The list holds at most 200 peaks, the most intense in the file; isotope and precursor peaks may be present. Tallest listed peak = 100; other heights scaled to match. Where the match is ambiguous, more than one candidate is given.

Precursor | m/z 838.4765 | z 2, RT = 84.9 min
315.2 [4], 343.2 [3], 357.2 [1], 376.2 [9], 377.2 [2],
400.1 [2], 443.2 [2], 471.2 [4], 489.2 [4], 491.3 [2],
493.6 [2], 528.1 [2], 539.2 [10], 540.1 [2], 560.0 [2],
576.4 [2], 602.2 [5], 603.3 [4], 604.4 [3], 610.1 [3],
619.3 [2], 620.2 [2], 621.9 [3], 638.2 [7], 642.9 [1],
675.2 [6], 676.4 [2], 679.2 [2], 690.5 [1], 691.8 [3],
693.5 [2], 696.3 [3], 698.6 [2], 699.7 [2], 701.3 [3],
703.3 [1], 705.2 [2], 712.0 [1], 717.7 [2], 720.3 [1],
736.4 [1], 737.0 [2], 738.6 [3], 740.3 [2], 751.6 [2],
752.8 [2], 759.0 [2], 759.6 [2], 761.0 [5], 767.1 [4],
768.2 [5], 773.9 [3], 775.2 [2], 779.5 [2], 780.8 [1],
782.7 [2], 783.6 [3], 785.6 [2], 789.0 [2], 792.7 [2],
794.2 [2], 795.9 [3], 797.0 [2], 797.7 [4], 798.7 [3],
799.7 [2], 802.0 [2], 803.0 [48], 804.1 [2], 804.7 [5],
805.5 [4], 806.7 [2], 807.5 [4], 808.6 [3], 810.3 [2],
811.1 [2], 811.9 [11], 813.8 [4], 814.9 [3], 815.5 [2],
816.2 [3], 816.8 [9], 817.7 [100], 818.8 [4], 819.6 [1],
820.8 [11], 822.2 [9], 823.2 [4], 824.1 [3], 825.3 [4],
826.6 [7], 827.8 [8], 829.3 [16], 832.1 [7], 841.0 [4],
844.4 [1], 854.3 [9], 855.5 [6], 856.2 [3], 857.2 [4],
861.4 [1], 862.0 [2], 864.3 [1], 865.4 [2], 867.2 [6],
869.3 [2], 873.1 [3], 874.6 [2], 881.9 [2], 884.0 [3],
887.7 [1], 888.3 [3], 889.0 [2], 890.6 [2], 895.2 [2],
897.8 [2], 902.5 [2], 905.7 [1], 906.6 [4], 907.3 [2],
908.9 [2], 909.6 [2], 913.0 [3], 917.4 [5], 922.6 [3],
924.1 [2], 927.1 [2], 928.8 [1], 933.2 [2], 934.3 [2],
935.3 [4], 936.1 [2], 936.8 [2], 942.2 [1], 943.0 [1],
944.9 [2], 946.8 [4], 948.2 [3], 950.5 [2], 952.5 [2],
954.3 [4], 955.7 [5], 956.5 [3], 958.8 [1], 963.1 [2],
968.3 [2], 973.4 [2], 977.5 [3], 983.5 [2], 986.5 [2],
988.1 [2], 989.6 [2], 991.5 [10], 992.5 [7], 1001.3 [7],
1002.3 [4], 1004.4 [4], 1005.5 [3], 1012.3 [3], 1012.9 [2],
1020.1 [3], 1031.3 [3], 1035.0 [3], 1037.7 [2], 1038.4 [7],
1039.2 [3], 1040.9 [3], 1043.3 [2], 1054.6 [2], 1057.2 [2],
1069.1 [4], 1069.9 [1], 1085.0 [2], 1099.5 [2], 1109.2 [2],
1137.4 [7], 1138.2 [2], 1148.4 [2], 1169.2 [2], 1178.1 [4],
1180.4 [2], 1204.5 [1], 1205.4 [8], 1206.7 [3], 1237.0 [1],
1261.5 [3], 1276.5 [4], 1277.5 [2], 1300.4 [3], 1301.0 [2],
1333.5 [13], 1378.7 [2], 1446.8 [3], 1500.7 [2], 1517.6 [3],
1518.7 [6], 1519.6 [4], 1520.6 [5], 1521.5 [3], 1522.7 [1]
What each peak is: 315.2 -> a1, 376.2 -> y1, 377.2 -> y1 iso1, 471.2 -> b3, 539.2 -> y2, 540.1 -> y2 iso1, 638.2 -> y3, 675.2 -> b5, 822.2 -> b6, 823.2 -> b6 iso1, 829.3 -> p-H2O^2, 854.3 -> y5, 855.5 -> y5 iso1, 1038.4 -> b8, 1039.2 -> b8 iso1, 1137.4 -> b9, 1138.2 -> b9 iso1, 1205.4 -> y8, 1276.5 -> y9, 1277.5 -> y9 iso1, 1300.4 -> b10, 1333.5 -> y10
What it could be: {"[+229.1629]-IGAGFFSEVYK[+229.1629]": "99%"}
Formula: C75[13C]8H124N14[15N]2O20; Matched intensity: 18%; Source protein: Dual specificity testis-specific protein kinase 1 (Tesk1, O70146); Organism: Mus musculus; Order not fixed by the main ion series: G4-F5, S7-E8

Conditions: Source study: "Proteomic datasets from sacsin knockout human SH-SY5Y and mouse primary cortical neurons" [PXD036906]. Sample source (organism): Mus musculus. The proteins underwent trypsin digestion. The fragmentation method was CID. Fragment masses are of low resolution, good to about 0.5 m/z.